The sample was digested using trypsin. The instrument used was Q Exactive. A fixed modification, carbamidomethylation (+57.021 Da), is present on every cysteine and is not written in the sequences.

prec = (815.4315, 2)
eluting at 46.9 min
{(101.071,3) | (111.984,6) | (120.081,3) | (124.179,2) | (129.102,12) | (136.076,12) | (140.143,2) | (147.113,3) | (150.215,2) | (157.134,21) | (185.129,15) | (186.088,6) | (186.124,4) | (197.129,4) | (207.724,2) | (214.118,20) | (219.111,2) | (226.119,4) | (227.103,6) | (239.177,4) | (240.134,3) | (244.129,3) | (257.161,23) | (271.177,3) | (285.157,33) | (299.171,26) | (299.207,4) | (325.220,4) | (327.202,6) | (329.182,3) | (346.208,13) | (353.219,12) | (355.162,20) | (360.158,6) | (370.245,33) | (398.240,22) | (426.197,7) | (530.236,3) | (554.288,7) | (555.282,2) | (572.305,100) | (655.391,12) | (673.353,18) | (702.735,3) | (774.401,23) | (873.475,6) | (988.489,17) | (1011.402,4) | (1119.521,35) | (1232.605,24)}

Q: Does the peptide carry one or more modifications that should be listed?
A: No, none.

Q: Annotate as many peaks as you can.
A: [(101.071, "Imm-Q"), (129.102, "y1-H2O"), (147.113, "y1"), (157.134, "a2"), (185.129, "b2"), (186.088, "internal AGG"), (214.118, "internal GGV"), (227.103, "internal PE"), (271.177, "a4"), (285.157, "internal AGGV"), (299.171, "b4"), (327.202, "internal GGVI"), (329.182, "y3-NH3"), (346.208, "y3"), (355.162, "internal PEQ"), (360.158, "internal IMD"), (370.245, "a5"), (398.240, "b5"), (426.197, "internal PEQA"), (554.288, "y5-H2O"), (555.282, "y5-NH3"), (572.305, "y5"), (673.353, "y6"), (774.401, "y7"), (873.475, "y8"), (988.489, "y9"), (1232.605, "y11")]

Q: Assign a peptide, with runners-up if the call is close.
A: LAGGVIMDVTTPEQAK [confident, 99%]

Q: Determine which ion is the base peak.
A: The ion y5 accounts for m/z 572.305: the last 5 residues (PEQAK), charge 1+.

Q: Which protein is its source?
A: Pyridoxal 5'-phosphate synthase subunit PdxS (pdxS, S6A3I1, Treponema pedis), residues 7 to 22.

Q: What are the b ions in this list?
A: b2, b4 and b5.

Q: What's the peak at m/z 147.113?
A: m/z 147.113: y1, the last residue (K), charge 1+.